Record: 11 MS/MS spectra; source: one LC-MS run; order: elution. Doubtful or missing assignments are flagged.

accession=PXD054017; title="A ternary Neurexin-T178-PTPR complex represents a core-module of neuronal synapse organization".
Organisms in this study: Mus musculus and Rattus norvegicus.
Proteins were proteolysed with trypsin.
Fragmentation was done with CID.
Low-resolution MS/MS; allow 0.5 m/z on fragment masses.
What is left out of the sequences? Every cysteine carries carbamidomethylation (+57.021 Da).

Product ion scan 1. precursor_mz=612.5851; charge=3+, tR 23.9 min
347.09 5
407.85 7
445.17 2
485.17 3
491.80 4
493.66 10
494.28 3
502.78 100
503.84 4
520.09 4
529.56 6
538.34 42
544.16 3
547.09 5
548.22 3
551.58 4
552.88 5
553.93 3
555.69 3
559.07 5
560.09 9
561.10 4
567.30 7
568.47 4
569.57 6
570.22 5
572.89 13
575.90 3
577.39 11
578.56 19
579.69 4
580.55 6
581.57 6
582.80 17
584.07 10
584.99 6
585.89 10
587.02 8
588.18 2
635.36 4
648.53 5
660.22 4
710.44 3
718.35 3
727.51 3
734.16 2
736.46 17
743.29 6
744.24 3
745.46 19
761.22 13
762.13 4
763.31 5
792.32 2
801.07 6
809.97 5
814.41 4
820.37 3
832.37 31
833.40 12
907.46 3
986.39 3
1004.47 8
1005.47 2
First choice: GCEPDTTAPSGQN(deam)ESER - 95%
Elemental formula: C70H110N22O34S
Bonds covered: 9 of 16
Observed mass: 1834.733 Da
Identified fragments: 502.78: y9++; 538.34: y10++; 832.37: b8; 745.46: y14++; 736.46: y14-H2O++; 761.22: b7; 833.40: b8 isotope; 493.66: y9-H2O++; 1004.47: y9; 763.31: y6; 347.09: b3; 559.07: b5; 635.36: y5; 660.22: b6; 762.13: b7 isotope; 820.37: y7; 907.46: y8; 1005.47: y9 isotope

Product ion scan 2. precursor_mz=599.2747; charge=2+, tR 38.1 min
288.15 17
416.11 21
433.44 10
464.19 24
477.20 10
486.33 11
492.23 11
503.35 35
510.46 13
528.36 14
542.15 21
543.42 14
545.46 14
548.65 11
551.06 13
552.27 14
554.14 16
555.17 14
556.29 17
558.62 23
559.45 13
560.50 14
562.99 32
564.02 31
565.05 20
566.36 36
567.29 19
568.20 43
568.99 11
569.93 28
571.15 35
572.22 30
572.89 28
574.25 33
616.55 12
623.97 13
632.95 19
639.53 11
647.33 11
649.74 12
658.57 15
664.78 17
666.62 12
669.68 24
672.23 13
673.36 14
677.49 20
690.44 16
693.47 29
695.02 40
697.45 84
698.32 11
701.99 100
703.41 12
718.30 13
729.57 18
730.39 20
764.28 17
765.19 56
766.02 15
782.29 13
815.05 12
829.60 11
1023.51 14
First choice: (fo)-TYSDEASQLR - 75%; else TYS(fo)DEASQLR - 10%
Observed mass: 1196.535 Da
Identified fragments, assuming the first: 695.02: b6; 503.35: y4; 574.25: y5; 416.11: y3; 288.15: y2; 764.28: b7-H2O; 1023.51: b9; 782.29: b7; 623.97: b5; 703.41: y6; 477.20: b4-H2O

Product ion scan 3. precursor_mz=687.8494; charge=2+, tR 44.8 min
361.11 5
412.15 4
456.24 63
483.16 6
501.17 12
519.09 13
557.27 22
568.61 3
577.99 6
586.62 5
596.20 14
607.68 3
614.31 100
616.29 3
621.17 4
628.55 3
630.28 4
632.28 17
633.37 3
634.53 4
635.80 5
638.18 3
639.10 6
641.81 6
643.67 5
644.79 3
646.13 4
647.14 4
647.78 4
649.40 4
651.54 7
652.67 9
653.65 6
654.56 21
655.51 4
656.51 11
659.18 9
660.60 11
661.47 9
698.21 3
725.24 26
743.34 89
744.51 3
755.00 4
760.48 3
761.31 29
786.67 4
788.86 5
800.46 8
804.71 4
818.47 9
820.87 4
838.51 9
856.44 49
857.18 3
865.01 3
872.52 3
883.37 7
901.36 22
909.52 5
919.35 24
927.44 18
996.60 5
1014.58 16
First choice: N(deam)SGTSALEGTPLAR - 99%
Elemental formula: C56H95N17O23
Bonds covered: 8 of 13
Protein match: Voltage-dependent R-type calcium channel subunit alpha (Cacna1e, A0A8I5ZMA4)
Location: 548-561
Observed mass: 1373.684 Da
Identified fragments: 614.31: y6; 743.34: y7; 456.24: y4; 856.44: y8; 761.31: b8; 919.35: b10; 901.36: b10-H2O; 557.27: y5; 927.44: y9; 632.28: b7; 1014.58: y10; 519.09: b6; 501.17: b6-H2O; 838.51: y8-H2O; 909.52: y9-H2O; 361.11: b4; 996.60: y10-H2O; 630.28: y13++; 633.37: b7 isotope; 744.51: y7 isotope

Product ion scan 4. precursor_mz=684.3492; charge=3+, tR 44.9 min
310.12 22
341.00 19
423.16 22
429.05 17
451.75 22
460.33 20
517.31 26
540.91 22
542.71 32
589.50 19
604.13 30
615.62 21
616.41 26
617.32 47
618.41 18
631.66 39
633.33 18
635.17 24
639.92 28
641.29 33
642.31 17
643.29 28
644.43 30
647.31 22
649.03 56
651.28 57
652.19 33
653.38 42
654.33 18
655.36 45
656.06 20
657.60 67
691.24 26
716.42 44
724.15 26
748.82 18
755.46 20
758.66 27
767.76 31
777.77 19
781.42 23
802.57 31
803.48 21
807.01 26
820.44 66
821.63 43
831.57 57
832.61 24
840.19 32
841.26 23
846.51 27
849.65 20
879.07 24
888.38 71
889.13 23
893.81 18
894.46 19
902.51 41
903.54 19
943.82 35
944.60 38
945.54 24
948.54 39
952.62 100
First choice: RDTGQCLASLQESSGTIVK isolated at M+1 - 99%
Elemental formula: C83H144N26O32S
Bonds covered: 10 of 18
Protein match: NACHT and WD repeat domain-containing protein 2 (Nwd2, Q6P5U7)
Location: 1261-1279
Observed mass: 2050.026 Da (M+1 peak)
Identified fragments: 952.62: b18++; 820.44: y8; 831.57: b7; 821.63: y8 isotope; 902.51: b8; 948.54: y9; 767.76: b14++; 846.51: b16++; 724.15: b13++; 517.31: y5; 691.24: y7; 832.61: b7 isotope; 451.75: b8++; 460.33: y4; 903.54: b8 isotope

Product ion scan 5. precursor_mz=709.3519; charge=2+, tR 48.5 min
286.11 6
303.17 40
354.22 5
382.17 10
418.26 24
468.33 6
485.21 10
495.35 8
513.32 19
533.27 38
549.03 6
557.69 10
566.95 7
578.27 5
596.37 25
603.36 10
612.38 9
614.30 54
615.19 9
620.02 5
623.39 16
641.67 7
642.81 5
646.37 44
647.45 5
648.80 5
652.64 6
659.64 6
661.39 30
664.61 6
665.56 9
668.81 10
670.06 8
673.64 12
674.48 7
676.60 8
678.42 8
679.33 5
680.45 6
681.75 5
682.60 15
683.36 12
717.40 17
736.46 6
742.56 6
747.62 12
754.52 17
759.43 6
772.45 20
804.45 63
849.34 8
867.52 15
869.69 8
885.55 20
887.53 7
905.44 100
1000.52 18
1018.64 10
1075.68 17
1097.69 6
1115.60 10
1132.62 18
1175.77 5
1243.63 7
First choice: GDIGGLTSALDN(deam)QR - 95%
Elemental formula: C57H96N18O24
Bonds covered: 12 of 13
Protein match: Voltage-dependent R-type calcium channel subunit alpha-1E (Cacna1e, Q61290)
Location: 859-872
Observed mass: 1416.689 Da
Identified fragments: 905.44: y8; 804.45: y7; 614.30: b7; 646.37: y5; 303.17: y2; 533.27: y4; 596.37: b7-H2O; 418.26: y3; 772.45: b9; 885.55: b10; 513.32: b6; 1132.62: y11; 1000.52: b11; 717.40: y6; 754.52: b9-H2O; 1075.68: y10; 623.39: y12++; 867.52: b10-H2O; 1115.60: b12; 382.17: b5-H2O; 1018.64: y9; 615.19: b7 isotope; 495.35: b6-H2O; 887.53: y8-H2O; 1243.63: b13; 566.95: y11++; 1097.69: b12-H2O; 647.45: y5 isotope

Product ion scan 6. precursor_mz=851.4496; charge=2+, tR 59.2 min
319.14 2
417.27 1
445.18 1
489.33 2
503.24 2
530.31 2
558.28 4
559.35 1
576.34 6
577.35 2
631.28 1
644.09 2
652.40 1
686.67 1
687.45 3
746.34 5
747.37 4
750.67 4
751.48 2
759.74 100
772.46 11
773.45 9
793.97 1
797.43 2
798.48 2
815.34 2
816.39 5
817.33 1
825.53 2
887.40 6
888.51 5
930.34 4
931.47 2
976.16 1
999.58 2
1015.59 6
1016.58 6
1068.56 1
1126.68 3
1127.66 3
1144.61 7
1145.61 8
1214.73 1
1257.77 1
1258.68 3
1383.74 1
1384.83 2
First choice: ALPYLQQ(deam)DPVSGLSGR - 65%; else ALPYLQ(deam)QDPVSGLSGR - 35%
Observed mass: 1700.885 Da
Identified fragments, assuming the first: 759.74: y14++; 772.46: y8; 1144.61: y11; 887.40: y9; 576.34: y6; 930.34: b8; 1127.66: y11-NH3; 798.48: b7-NH3; 577.35: y6 isotope; 931.47: b8 isotope; 489.33: y5

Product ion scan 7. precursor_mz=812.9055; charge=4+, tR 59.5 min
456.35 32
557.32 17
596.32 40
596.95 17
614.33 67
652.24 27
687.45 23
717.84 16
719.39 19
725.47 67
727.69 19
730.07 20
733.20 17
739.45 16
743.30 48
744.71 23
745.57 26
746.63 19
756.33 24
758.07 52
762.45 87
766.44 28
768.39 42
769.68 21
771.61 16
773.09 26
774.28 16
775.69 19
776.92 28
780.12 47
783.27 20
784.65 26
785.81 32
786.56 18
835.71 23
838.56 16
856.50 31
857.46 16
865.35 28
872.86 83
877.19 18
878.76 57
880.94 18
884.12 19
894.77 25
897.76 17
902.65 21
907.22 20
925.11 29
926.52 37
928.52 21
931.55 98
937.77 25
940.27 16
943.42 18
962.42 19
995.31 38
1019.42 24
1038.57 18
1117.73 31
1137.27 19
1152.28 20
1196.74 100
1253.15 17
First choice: AWIDKAEEVM(ox)LAEEN(deam)KNSGTSALEGTPLAR isolated at M+1 - 50%; else AWIDKAEEVM(ox)LAEENKN(deam)SGTSALEGTPLAR isolated at M+1 - 35%
Protein match: Voltage-dependent R-type calcium channel subunit alpha (Cacna1e, A0A8I5ZMA4)
Location: 532-561
Observed mass: 3247.593 Da (M+1 peak)
Identified fragments, assuming the first: 1196.74: b22++; 931.55: b26+++; 614.33: y6 or b5; 878.76: y25+++ or b24+++; 743.30: y7; 596.32: b5-H2O or y6-H2O; 995.31: b17++; 456.35: y4; 1117.73: b20++; 856.50: y8; 1038.57: b18++; 943.42: b8; 557.32: y5; 1253.15: b23++; 857.46: y8 isotope

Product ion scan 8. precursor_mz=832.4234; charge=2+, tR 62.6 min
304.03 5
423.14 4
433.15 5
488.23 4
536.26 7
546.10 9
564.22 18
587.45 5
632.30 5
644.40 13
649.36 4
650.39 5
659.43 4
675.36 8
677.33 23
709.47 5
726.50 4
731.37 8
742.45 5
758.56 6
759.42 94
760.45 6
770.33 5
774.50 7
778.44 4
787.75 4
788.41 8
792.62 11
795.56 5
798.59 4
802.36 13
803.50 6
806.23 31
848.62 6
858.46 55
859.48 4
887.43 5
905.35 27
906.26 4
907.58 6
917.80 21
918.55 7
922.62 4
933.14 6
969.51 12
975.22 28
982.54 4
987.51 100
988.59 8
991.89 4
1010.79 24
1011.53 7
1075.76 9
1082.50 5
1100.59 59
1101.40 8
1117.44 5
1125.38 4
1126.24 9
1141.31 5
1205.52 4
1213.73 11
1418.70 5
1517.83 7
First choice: MGDFLIEVN(deam)GQNVVK - 99%
Elemental formula: C73H118N18O24S
Bonds covered: 11 of 14
Observed mass: 1662.832 Da
Identified fragments: 987.51: y9; 759.42: y7; 1100.59: y10; 858.46: y8; 806.23: b7; 905.35: b8; 677.33: b6; 564.22: b5; 644.40: y6; 969.51: y9-H2O; 1213.73: y11; 546.10: b5-H2O; 988.59: y9 isotope; 788.41: b7-H2O; 1101.40: y10 isotope; 536.26: a5; 1517.83: b14; 760.45: y7 isotope; 304.03: b3; 1418.70: b13; 742.45: y7-NH3; 1082.50: y10-H2O; 433.15: b4-H2O; 887.43: b8-H2O; 587.45: y5; 859.48: y8 isotope; 659.43: b6-H2O; 649.36: a6; 906.26: b8 isotope; 778.44: a7; 423.14: a4; 1205.52: b11

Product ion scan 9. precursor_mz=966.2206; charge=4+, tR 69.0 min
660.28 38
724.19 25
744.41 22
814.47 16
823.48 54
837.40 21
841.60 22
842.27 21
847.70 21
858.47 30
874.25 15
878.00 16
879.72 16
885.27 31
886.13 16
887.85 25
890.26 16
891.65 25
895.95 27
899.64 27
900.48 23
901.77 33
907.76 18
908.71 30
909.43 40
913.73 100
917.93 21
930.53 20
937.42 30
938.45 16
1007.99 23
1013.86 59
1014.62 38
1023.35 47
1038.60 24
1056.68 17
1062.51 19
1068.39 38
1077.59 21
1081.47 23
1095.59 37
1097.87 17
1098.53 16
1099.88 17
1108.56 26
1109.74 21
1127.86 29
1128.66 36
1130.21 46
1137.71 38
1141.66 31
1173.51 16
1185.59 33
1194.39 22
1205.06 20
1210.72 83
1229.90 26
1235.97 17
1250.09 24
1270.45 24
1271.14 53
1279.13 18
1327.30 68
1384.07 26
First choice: KGGVNGLTGDLEFGEN(deam)GGNPNVHFEILGTNYGEELGR - 30%; else KGGVN(deam)GLTGDLEFGENGGNPNVHFEILGTNYGEELGR - 30%; else KGGVNGLTGDLEFGENGGNPNVHFEILGTNYGEELGR isolated at M+1 - 20%; else KGGVNGLTGDLEFGENGGN(deam)PNVHFEILGTNYGEELGR - 5%
Observed mass: 3860.853 Da
Identified fragments, assuming the first: 823.48: y7; 1271.14: b25++; 1023.35: y18++; 909.43: b19++; 660.28: y6; 1068.39: b31+++; 1095.59: y10; 1141.66: b12; 937.42: y8; 899.64: b10; 1108.56: y20++; 1038.60: y9; 1077.59: y10-H2O; 938.45: y8 isotope

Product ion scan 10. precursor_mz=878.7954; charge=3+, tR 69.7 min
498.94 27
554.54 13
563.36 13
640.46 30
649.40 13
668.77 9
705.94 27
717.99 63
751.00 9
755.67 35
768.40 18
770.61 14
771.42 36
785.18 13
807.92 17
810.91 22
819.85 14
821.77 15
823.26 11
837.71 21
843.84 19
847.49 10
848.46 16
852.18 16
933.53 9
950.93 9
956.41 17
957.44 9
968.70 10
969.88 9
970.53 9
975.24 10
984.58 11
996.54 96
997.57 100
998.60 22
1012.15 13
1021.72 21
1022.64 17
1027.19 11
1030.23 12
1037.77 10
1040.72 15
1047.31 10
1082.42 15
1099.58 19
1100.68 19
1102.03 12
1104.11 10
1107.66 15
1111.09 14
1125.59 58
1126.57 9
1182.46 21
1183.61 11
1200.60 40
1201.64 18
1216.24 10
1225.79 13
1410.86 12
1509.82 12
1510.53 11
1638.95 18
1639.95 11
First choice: GSGLVGALDEAETPLVQ(deam)PQPELEVGK - 85%
Elemental formula: C115H188N28O42
Bonds covered: 11 of 25
Observed mass: 2633.364 Da
Identified fragments: 996.54: y9; 717.99: y13++; 1125.59: y10; 1200.60: b13; 771.42: y7; 755.67: b16++; 640.46: b14-H2O++; 498.94: y9++; 705.94: b15++; 810.91: b17-H2O++; 1099.58: b12; 1638.95: b17; 768.40: y14++; 1201.64: b13 isotope; 819.85: b17++; 1111.09: y21++; 563.36: y10++; 649.40: b14++; 1509.82: b16; 1102.03: b22++ or y21-H2O++; 1410.86: b15; 1639.95: b17 isotope; 1216.24: b24++; 1047.31: y19++; 1126.57: y10 isotope; 970.53: b11

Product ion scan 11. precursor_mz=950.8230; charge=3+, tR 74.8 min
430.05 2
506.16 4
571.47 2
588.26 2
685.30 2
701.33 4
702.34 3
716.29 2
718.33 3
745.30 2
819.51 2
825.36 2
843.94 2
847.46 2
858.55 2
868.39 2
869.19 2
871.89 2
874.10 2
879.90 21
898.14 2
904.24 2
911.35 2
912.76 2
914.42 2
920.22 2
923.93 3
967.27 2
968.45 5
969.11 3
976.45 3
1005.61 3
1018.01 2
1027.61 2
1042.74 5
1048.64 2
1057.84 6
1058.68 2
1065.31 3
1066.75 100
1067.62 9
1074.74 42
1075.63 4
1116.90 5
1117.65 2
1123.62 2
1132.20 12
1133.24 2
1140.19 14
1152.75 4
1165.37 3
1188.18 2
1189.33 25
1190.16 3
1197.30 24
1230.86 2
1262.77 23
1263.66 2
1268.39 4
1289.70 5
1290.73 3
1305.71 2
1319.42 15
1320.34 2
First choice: LVLMNM(ox)PVAEDMTVHFTSTLMALIR isolated at M+1 - 80%; else LVLM(ox)NMPVAEDMTVHFTSTLMALIR isolated at M+1 - 10%
Observed mass: 2849.447 Da (M+1 peak)
Identified fragments, assuming the first: 1066.75: y19++; 1197.30: y21++; 1262.77: y22++; 879.90: y23+++; 1319.42: y23++; 1140.19: y20++; 1289.70: y11; 701.33: b6-NH3; 1152.75: y10; 1005.61: y9; 1290.73: y11 isotope; 718.33: b6; 868.39: y15++; 1018.01: y18++